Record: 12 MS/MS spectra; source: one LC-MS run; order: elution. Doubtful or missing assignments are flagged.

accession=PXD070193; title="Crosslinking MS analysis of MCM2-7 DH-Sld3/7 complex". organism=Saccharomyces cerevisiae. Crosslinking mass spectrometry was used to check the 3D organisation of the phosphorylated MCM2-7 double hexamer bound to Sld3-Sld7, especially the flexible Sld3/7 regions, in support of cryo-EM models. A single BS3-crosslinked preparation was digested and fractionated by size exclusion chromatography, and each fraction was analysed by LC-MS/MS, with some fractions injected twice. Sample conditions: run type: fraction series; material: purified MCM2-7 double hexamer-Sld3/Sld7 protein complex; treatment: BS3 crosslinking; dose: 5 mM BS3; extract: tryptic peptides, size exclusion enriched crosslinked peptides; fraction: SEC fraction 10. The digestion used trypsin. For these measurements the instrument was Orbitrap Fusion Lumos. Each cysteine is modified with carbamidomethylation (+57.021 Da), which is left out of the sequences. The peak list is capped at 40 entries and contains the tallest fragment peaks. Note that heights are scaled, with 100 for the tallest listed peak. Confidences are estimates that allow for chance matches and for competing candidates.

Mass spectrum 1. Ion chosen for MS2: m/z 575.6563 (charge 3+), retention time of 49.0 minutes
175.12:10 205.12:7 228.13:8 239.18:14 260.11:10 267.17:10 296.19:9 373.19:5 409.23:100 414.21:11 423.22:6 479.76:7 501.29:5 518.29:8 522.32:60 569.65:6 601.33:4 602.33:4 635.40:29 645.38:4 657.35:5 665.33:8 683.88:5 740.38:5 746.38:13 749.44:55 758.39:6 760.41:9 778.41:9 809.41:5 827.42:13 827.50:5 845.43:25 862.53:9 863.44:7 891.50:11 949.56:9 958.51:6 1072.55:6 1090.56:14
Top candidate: no peptide assigned
Precursor neutral mass: 1723.947 Da

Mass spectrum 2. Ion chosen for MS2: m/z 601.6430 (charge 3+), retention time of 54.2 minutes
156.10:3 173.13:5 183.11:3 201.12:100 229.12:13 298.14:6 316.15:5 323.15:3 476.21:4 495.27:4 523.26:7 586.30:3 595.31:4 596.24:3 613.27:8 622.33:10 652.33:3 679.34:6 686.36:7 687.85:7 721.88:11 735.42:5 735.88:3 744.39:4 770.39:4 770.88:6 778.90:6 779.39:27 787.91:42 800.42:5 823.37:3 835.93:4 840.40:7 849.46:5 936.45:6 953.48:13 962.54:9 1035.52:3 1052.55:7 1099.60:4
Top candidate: DISIANHVINIHTGNAN 0.99
Error: +0.0 ppm
Precursor neutral mass: 1801.907 Da
Annotated peaks: y5+ = 476.21 | y6+ +H = 613.27 | y8+ +NI = 840.40 | y9+ +I = 953.48 | y10+ +V = 1052.55 | y11++ +H = 595.31 | y12++ +N = 652.33 | y13++ +A = 687.85 | y14++ +I = 744.39 | y15++ +S = 787.91 | b2+ +DI = 229.12 | b3+ +S = 316.15 | b15++ = 800.42 | b16++ +A = 835.93 | y6-NH3+ = 596.24 | y8-NH3+ = 823.37 | y9-NH3+ = 936.45 | y10-NH3+ = 1035.52 | y11-H2O++ = 586.30 | y13-NH3++ = 679.34 | y14-NH3++ = 735.88 | y15-H2O++ = 778.90 | y15-NH3++ = 779.39 | b3-H2O+ = 298.14 | a2+ = 201.12 | ANH internal = 323.15

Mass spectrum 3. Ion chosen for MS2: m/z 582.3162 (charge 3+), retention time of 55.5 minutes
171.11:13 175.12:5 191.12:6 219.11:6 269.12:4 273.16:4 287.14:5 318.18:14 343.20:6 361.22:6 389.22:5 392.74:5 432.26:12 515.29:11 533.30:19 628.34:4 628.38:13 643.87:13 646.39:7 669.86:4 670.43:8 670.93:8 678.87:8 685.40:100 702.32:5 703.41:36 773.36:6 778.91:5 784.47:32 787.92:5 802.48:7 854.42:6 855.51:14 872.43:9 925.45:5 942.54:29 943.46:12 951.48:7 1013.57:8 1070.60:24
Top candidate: AVFATGQGAS[Dehydrated]AVGLTASVR 0.55; AVFATGQGASAVGLT[Dehydrated]ASVR 0.15; something unlisted 0.30
Precursor neutral mass: 1743.927 Da
Annotated peaks (first sequence): y1+ +R = 175.12 | y3+ +SV = 361.22 | y4+ +A = 432.26 | y5+ +T = 533.30 | y6+ +L = 646.39 | y7+ +G = 703.41 | y8+ +V = 802.48 | y10+ +S[Dehydrated]A = 942.54 | y11+ +A = 1013.57 | y12+ +G = 1070.60 | y14++ +GQ = 628.34 | y15++ +T = 678.87 | y17++ +FA = 787.92 | b2+ +AV = 171.11 | b3+ +F = 318.18 | b4+ +A = 389.22 | b10+ = 872.43 | b11+ +A = 943.46 | y5-H2O+ = 515.29 | y6-H2O+ = 628.38 | y7-H2O+ = 685.40 | y8-H2O+ = 784.47 | y8-H2O++ = 392.74 | y9-H2O+ = 855.51 | y15-H2O++ = 669.86 | y17-H2O++ = 778.91 | b10-H2O+ = 854.42 | b11-H2O+ = 925.45 | FA-CO internal = 191.12 | FA internal = 219.11 | GAS[Dehydrated]A internal = 269.12 | TGQ internal = 287.14

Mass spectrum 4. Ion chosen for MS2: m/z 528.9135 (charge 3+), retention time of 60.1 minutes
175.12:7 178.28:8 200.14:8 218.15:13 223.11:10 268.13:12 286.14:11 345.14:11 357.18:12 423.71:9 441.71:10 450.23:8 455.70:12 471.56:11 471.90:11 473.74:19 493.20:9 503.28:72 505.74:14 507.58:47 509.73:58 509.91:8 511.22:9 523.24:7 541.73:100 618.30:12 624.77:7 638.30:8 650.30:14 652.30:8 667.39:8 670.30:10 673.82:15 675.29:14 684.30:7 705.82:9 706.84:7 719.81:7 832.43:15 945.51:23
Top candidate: GDINILM[Oxidation]VGDPSTAK with a calcium ion in place of two protons (+37.947 Da); the site is not settled 0.40; something unlisted 0.60
Precursor neutral mass: 1583.719 Da
Annotated peaks: y2+ +AK = 218.15 | y5+ +PST = 503.28 | y12++ = 650.30 | y13++ +I = 706.84 | y13+++ = 471.56 | y14+++ +D = 509.91 | b3+ +GDI = 286.14 | y2-H2O+ = 200.14 | y12-CH4SO++ = 618.30 | b3-H2O+ = 268.13 | p-CH4SO+++ = 507.58 | p-NH3+++ = 523.24 | PSTA internal = 357.18 | y13+++ iso1 = 471.90

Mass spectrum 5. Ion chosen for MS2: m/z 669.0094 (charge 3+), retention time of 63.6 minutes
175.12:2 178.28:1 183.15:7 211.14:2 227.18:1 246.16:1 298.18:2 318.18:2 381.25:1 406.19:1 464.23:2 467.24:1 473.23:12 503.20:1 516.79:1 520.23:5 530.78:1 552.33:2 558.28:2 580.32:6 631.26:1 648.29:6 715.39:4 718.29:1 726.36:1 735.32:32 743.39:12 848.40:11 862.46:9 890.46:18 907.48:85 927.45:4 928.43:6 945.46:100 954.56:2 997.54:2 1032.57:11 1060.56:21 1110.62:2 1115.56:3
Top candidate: RYFLYFK[Acetyl]PLSQNCAR 0.90
Error: +1.2 ppm
Precursor neutral mass: 2004.006 Da
Annotated peaks: y1+ +R = 175.12 | y2+ +A = 246.16 | y3+ +C = 406.19 | y4+ +N = 520.23 | y5+ +Q = 648.29 | y6+ +S = 735.32 | y7+ +L = 848.40 | y8+ +P = 945.46 | y8++ = 473.23 | y9+ +K[Acetyl] = 1115.56 | y9++ = 558.28 | b3+ +RYF = 467.24 | b4+ +L = 580.32 | b5+ +Y = 743.39 | b6+ +F = 890.46 | b7+ +K[Acetyl] = 1060.56 | b7++ = 530.78 | y4-NH3+ = 503.20 | y5-NH3+ = 631.26 | y6-NH3+ = 718.29 | y8-H2O+ = 927.45 | y8-NH3+ = 928.43 | y8-H2O++ = 464.23 | b5-NH3+ = 726.36 | a4+ = 552.33 | a5+ = 715.39 | a6+ = 862.46 | a7+ = 1032.57 | PL-CO internal = 183.15 | PL internal = 211.14 | PLS internal = 298.18 | FK[Acetyl] internal = 318.18 | K[Acetyl]PL internal = 381.25

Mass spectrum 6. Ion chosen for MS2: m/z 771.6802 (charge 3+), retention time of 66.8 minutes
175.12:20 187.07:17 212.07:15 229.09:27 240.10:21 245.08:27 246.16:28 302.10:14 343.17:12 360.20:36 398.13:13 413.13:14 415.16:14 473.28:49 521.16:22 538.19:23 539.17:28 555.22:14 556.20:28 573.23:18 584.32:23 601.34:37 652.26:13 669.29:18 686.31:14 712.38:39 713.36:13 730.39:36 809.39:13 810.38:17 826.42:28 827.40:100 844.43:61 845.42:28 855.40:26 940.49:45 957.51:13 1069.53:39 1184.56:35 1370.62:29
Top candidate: unknown
Precursor neutral mass: 2312.019 Da

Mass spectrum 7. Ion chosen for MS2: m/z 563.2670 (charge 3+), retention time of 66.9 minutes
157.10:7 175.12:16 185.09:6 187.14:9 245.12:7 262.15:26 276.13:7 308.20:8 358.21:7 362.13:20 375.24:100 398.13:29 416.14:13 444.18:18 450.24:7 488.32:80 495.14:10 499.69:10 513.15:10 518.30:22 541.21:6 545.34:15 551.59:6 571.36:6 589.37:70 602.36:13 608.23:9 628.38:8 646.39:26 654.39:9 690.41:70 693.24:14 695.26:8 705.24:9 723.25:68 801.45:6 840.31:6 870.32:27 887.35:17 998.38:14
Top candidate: SPGDNIDFQTTILSR, carrying an aluminium ion in place of three protons (+23.958 Da) at an undetermined site 0.90
Precursor neutral mass: 1686.779 Da
Annotated peaks: y1+ +R = 175.12 | y2+ +S = 262.15 | y3+ +L = 375.24 | y4+ +I = 488.32 | y5+ +T = 589.37 | y6+ +T = 690.41 | b2+ +SP = 185.09 | b5+ +GD[Cation:Al]N = 495.14 | b6+ +I = 608.23 | b7+ +D = 723.25 | b8+ +F = 870.32 | b9+ +Q = 998.38 | y2-NH3+ = 245.12 | y3-NH3+ = 358.21 | y5-H2O+ = 571.36 | y7-NH3+ = 801.45 | b7-H2O+ = 705.24 | a2+ = 157.10 | a7+ = 695.26 | FQ internal = 276.13

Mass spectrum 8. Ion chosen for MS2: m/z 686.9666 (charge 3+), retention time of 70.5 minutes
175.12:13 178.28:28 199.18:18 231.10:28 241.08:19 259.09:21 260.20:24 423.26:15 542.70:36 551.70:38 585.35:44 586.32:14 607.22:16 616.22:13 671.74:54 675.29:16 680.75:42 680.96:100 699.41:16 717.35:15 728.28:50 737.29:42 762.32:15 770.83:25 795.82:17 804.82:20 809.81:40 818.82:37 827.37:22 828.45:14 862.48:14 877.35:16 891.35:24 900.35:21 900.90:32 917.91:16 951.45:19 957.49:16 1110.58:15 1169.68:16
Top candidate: EEFINNTTDEELYYIK with a calcium ion in place of two protons (+37.947 Da); the site is not settled 0.90
Precursor neutral mass: 2057.878 Da
Annotated peaks: y2+ +IK = 260.20 | y3+ +Y = 423.26 | y4+ +Y = 586.32 | y5+ +L = 699.41 | y6+ +E = 828.45 | y7+ +E = 957.49 | y12++ = 770.83 | y13++ +I = 827.37 | y14++ +F = 900.90 | b2+ +EE = 259.09 | y12-NH3++ = 762.32 | b2-H2O+ = 241.08 | a2+ = 231.10 | p-H2O+++ = 680.96

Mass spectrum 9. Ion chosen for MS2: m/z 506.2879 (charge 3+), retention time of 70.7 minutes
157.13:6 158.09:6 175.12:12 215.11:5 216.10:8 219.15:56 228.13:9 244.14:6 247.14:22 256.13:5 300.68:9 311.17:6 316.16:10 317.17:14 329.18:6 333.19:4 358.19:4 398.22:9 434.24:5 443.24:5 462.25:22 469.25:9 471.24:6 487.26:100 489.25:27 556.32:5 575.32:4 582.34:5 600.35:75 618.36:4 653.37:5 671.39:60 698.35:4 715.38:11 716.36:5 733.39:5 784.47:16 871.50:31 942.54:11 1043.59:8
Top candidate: unknown
Precursor neutral mass: 1515.842 Da

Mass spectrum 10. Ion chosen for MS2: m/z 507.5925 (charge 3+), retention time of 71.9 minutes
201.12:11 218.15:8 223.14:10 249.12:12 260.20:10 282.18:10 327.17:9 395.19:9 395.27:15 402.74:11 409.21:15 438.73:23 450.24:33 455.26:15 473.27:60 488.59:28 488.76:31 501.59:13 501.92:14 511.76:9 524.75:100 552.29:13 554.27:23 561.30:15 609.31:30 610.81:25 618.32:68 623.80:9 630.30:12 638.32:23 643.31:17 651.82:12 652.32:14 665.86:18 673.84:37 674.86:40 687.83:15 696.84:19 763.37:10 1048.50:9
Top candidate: GDINVLLLGDPGTAK plus a calcium ion in place of two protons (+37.947 Da), site not determined 0.40; something unlisted 0.60
Precursor neutral mass: 1519.756 Da
Annotated peaks: y2+ +AK = 218.15 | y5+ +PGT = 473.27 | y10++ = 511.76 | y11++ +V = 561.30 | y12++ +N = 618.32 | y13++ +I = 674.86 | y13+++ = 450.24 | y14+++ +D = 488.59 | b10+ = 1048.50 | y2-NH3+ = 201.12 | y5-H2O+ = 455.26 | y11-H2O++ = 552.29 | y12-H2O++ = 609.31 | y13-H2O++ = 665.86 | p-H2O+++ = 501.59 | p-NH3+++ = 501.92 | PGTA internal = 327.17

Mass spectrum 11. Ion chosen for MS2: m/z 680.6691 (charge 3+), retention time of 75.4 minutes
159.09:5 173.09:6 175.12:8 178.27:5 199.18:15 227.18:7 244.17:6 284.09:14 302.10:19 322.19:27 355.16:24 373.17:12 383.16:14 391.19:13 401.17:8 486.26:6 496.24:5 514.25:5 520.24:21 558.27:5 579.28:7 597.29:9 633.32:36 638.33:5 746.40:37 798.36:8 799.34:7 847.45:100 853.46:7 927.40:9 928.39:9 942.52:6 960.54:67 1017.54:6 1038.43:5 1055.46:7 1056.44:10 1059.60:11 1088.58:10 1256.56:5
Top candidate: IIWGTNVSIQ[Deamidated]ECTTNFR 0.65; IIWGTNVSIQECTTN[Deamidated]FR 0.10; IIWGTNVSIQECTTNFR isolated at M+1 0.05; something unlisted 0.20
Precursor neutral mass: 2038.985 Da
Annotated peaks (first sequence): y1+ +R = 175.12 | y2+ +F = 322.19 | y5+ +TTN = 638.33 | y6+ +C = 798.36 | y7+ +E = 927.40 | y8+ +Q[Deamidated] = 1056.44 | y10+ +SI = 1256.56 | b2+ +II = 227.18 | y8-H2O+ = 1038.43 | b8-H2O+ = 853.46 | a2+ = 199.18 | Imm-W = 159.09

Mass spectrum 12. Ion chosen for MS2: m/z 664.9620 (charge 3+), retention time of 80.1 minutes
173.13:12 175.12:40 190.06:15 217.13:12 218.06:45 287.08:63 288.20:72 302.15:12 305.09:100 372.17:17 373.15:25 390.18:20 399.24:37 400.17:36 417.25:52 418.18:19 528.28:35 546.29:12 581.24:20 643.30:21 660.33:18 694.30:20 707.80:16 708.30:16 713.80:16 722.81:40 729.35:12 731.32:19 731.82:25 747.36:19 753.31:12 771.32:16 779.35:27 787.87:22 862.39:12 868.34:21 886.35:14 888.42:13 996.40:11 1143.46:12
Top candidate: CGSILGPFFQDSNEEIR with an aluminium ion in place of three protons (+23.958 Da); the site is not settled 0.90
Precursor neutral mass: 1991.864 Da
Annotated peaks: y1+ +R = 175.12 | y2+ +I = 288.20 | y3+ +E = 417.25 | y4+ +E = 546.29 | y5+ +N = 660.33 | y6+ +S = 747.36 | y7+ +D[Cation:Al] = 886.35 | y9++ +FQ = 581.24 | y12++ +GPF = 731.82 | y15++ +SIL = 888.42 | b2+ +CG = 218.06 | b3+ +S = 305.09 | b4+ +I = 418.18 | y3-H2O+ = 399.24 | y4-H2O+ = 528.28 | y5-NH3+ = 643.30 | y6-H2O+ = 729.35 | y7-H2O+ = 868.34 | y8-H2O+ = 996.40 | y9-H2O+ = 1143.46 | y11-H2O++ = 694.30 | y12-H2O++ = 722.81 | y13-H2O++ = 779.35 | b3-H2O+ = 287.08 | b4-H2O+ = 400.17 | a2+ = 190.06 | a4+ = 390.18 | GPF internal = 302.15